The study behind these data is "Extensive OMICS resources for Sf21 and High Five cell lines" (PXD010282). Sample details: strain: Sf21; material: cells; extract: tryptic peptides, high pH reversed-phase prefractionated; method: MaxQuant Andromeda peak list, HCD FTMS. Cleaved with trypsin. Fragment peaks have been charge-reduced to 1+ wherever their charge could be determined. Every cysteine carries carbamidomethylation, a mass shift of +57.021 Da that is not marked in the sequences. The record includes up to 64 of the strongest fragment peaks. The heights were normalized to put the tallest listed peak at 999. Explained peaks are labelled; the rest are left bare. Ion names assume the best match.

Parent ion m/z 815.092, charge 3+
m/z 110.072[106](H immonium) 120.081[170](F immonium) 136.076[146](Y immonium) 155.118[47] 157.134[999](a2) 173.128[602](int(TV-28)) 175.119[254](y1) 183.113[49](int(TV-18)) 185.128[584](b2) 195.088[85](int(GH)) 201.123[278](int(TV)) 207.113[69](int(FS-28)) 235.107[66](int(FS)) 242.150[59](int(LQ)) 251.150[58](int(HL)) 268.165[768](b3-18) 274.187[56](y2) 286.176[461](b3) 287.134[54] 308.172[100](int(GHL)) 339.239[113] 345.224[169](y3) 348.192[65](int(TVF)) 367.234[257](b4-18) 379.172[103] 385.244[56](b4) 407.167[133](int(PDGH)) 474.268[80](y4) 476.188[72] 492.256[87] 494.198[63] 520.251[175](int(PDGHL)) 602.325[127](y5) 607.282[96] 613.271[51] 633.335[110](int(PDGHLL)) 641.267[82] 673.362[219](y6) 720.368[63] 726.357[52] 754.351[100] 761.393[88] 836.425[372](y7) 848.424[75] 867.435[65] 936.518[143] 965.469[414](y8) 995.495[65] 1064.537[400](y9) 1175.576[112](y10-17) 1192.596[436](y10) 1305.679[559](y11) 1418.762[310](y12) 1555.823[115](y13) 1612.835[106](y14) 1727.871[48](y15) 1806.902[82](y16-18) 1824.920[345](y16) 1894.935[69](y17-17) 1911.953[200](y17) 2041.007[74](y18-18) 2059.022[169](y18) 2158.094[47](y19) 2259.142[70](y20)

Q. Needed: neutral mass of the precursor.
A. 2442.254 Da = 3 × (m/z − 1.00728).

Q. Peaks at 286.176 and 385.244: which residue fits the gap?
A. Delta = 99.068; match: valine (V) (residue mass 99.068).

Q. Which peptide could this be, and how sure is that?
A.
1. AITVFSPDGHLLQVEYAQEAVR (confidence 0.99)

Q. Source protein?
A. Proteasome subunit alpha type (LOC118273101, A0A2H1WH41, Spodoptera frugiperda), residues 8 to 29; number of other genes with the same peptide: 1.

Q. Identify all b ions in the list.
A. b2, b3 and b4.